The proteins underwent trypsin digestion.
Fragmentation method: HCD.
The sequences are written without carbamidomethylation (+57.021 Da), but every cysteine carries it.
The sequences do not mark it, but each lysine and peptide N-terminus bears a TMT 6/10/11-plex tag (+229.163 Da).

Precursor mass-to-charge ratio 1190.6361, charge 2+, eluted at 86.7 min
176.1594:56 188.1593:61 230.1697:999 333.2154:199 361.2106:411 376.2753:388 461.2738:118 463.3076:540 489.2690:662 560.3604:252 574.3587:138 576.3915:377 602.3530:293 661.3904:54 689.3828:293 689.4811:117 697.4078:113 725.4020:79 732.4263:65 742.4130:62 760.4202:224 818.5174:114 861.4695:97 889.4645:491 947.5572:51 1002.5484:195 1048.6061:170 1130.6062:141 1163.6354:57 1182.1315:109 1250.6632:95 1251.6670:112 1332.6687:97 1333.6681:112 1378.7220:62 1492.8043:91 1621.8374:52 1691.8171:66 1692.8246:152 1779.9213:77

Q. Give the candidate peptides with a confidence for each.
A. MQLSAELQSDTEEILSK
Confidence in the match: 99%

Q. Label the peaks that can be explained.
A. cleaved tag = 230.17; b2 = 489.27; y2 = 463.31; b6 = 889.46; b1 = 361.21; y1 = 376.28; y3 = 576.39; b4 = 689.38; b3 = 602.35; b5 = 760.42; a1 = 333.22; b7 = 1002.55; y7 = 1048.61; b8 = 1130.61; a3 = 574.36; a2 = 461.27; y4 = 689.48; y5 = 818.52; b10 13C = 1333.67; y9 13C = 1251.67; p-NH3²⁺ = 1182.13; a6 = 861.47; b10 = 1332.67; y9 = 1250.66; a5 = 732.43; y10 = 1378.72; b5-H2O = 742.41; y8 = 1163.64; a4 = 661.39; y6 = 947.56

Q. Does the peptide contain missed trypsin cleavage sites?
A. No.

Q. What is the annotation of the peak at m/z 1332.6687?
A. m/z 1332.6687: b10, the first 10 residues (MQLSAELQSD), charge 1+.

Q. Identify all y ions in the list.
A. y1, y2, y3, y4, y5, y6, y7, y8, y9 and y10.